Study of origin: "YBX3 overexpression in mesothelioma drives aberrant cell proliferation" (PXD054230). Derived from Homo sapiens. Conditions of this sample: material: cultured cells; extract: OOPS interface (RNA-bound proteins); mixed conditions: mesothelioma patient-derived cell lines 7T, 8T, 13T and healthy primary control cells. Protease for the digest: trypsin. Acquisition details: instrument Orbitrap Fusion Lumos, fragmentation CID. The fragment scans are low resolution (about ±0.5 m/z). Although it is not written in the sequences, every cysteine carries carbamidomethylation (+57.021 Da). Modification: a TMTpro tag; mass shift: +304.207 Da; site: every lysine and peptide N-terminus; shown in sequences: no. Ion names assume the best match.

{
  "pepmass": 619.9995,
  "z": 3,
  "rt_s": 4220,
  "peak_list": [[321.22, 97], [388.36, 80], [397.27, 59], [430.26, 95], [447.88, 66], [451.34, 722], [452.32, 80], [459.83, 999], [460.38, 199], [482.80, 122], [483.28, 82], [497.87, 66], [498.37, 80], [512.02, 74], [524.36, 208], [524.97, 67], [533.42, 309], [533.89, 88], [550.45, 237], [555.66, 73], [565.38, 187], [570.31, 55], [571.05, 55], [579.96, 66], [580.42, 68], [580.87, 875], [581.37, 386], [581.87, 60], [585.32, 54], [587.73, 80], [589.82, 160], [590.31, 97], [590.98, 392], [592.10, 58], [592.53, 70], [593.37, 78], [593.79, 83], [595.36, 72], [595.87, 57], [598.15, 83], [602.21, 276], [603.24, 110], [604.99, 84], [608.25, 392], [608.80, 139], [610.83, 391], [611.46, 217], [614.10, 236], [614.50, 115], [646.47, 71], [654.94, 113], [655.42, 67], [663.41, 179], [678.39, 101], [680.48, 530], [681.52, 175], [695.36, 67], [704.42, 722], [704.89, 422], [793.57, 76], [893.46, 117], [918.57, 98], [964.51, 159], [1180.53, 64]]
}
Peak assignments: 451.34 (y1 +K), 565.38 (y2 +N), 680.48 (y3 +D), 793.57 (y4 +L), 397.27 (y4^2+), 447.88 (y5^2+ +T), 893.46 (b5), 964.51 (b6 +A), 482.80 (b6^2+), 533.42 (b7^2+ +T), 589.82 (b8^2+ +L), 704.42 (b10^2+ +DN), 663.41 (y3-NH3), 524.36 (b7-H2O^2+), 580.87 (b8-H2O^2+), 614.10 (p-H2O^3+), 452.32 (y1 iso1), 681.52 (y3 iso1)
Hits:
* ECEGLATLDNK (confidence 99%)
Mods: only the fixed ones
Backbone bonds with an ion: 6 of 10
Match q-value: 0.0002
Protein: Terminal uridylyltransferase 7 (TUT7, Q5VYS8)
Residues: 799-809
Protein's organism: Homo sapiens
Measured neutral mass: 1856.977 Da
Order taken from the database: E1-L5